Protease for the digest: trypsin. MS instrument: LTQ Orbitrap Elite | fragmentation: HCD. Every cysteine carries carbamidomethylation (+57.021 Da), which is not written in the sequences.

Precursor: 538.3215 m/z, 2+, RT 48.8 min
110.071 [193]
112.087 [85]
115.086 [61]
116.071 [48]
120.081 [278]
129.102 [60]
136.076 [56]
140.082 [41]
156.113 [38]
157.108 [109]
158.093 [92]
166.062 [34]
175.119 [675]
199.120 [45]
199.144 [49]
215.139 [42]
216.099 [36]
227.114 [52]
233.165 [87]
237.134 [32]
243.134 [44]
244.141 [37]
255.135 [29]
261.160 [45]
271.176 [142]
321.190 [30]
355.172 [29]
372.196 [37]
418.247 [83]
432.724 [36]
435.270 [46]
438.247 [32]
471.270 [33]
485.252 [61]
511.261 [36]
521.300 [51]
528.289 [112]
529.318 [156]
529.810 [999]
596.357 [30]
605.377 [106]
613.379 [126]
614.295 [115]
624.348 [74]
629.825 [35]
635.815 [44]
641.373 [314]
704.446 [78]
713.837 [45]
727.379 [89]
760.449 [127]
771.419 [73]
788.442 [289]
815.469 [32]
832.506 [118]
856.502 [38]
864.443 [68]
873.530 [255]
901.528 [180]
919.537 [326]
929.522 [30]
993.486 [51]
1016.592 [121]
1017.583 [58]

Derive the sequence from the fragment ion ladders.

The precursor at m/z 538.3215 with charge 2+ has a neutral mass of 1074.628 Da.

y series from the C-terminal end, starting value H2O + H+ (19.018):
y1 175.119: +156.101 = R
y3 435.270: +260.151 = a gap (could be F + L/I, in either order)
y5 605.377: +170.107 = a gap (could be A + V, or G + L/I, in either order)
y6 704.446: +99.069 = V
y7 832.506: +128.060 = Q
y8 919.537: +87.031 = S
MH+ - last y ion: 156.10 = R

b-ion ladder, read starting at the N-terminus, from a single proton (1.007):
b2 244.141: +243.134 = a gap (could be D + K, or R + S, in either order)
b3 372.196: +128.055 = Q
b4 471.270: +99.074 = V
b5 528.289: +57.019 = G
b6 641.373: +113.084 = L/I
b7 788.442: +147.069 = F
b8 901.528: +113.086 = L/I
Interval from the last b ion to the full peptide (MH+ less H2O): 156.10 = R

Result: RSQVGIFLR, 1074.630 Da (calculated). The masses do not tell L from I, so that choice is not read from the ladders.

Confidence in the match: confident
What each peak is:
m/z 112.087: imm(R-NH3)
m/z 120.081: imm(F)
m/z 157.108: y1-H2O
m/z 158.093: y1-NH3
m/z 175.119: y1
m/z 216.099: int(SQ)
m/z 227.114: b2-NH3
m/z 233.165: int(IF-CO)
m/z 244.141: b2
m/z 261.160: int(IF)
m/z 271.176: y2-NH3
m/z 321.190: b6++
m/z 355.172: b3-NH3
m/z 372.196: b3
m/z 418.247: y3-NH3
m/z 435.270: y3
m/z 471.270: b4
m/z 511.261: b5-NH3
m/z 528.289: b5
m/z 529.318: p-H2O++
m/z 529.810: p-NH3++
m/z 605.377: y5
m/z 613.379: a6
m/z 624.348: b6-NH3
m/z 641.373: b6
m/z 704.446: y6
m/z 760.449: a7
m/z 771.419: b7-NH3
m/z 788.442: b7
m/z 832.506: y7
m/z 873.530: a8
m/z 901.528: b8
m/z 919.537: y8